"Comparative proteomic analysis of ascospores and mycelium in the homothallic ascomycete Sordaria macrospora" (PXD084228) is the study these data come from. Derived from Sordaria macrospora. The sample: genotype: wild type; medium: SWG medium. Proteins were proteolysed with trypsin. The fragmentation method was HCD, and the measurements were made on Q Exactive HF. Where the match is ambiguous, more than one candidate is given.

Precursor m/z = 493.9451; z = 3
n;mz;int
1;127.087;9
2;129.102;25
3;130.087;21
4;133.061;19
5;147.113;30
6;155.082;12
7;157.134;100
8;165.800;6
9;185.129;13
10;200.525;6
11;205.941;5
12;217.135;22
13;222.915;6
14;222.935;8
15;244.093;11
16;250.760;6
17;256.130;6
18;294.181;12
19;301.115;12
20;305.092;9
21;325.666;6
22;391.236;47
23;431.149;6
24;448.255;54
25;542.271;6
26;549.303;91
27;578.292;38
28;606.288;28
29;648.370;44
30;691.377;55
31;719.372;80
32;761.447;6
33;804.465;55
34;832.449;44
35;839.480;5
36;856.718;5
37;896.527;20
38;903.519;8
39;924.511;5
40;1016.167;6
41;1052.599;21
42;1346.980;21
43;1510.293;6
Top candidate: ALDQGVLLVTGPFK with a sodium ion in place of a proton (+21.982 Da); the site is not settled (confidence 0.90)
Annotation: {"157.134": "a2", "549.303": "y5", "719.372": "b7", "804.465": "a8", "691.377": "a7", "448.255": "y4", "391.236": "y3", "648.370": "y6", "832.449": "b8", "578.292": "a6", "147.113": "y1", "606.288": "b6", "129.102": "y1-H2O", "130.087": "y1-NH3", "185.129": "b2", "155.082": "GP internal", "294.181": "y2", "127.087": "GP-CO internal", "761.447": "y7", "256.130": "TGP internal"}